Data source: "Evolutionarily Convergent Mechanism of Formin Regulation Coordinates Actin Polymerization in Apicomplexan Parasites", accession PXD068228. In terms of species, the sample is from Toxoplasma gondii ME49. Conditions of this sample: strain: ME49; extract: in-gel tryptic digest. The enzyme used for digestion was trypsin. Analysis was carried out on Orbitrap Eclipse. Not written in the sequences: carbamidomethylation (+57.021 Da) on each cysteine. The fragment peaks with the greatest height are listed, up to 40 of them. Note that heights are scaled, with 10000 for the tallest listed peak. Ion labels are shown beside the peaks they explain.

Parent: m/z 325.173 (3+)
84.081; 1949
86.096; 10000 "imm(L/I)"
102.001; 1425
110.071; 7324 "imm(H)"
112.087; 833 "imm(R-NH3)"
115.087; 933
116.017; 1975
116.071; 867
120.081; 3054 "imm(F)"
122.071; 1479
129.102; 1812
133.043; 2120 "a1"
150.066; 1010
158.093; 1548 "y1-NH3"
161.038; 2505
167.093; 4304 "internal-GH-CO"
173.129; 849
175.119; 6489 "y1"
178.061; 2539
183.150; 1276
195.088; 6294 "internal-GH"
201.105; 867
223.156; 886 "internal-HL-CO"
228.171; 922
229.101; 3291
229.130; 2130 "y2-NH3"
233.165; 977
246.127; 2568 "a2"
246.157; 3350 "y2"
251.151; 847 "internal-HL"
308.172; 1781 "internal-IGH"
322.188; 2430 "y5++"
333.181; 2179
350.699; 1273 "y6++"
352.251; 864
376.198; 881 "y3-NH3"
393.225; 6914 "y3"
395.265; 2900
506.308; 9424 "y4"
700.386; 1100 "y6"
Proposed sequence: CIGHLFAR
Probability correct: 99%
Calculated mass: 972.4964 Da; Cleavages seen: 6 of 7; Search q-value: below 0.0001; Source protein: Phosphatidylserine decarboxylase proenzyme, mitochondrial (TGME49_225550, S8F0R8); Protein positions: 181-188; Taxon: Toxoplasma gondii; Order not shown by the fragments: C1-I2